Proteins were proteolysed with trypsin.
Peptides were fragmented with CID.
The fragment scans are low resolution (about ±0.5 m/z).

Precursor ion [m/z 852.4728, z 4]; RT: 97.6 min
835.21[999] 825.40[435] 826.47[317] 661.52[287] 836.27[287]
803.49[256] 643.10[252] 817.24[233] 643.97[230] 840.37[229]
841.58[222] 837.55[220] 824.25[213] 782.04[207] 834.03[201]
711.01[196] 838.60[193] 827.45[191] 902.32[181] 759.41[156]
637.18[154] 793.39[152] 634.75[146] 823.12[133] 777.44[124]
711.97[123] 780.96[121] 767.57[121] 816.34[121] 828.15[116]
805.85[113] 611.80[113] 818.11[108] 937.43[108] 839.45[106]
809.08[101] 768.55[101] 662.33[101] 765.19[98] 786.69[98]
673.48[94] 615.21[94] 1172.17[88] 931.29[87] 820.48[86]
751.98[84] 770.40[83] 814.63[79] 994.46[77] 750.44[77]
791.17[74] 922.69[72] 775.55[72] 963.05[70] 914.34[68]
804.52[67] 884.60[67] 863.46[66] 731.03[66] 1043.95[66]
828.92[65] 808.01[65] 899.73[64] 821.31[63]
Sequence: none found
Neutral mass: 3405.862 Da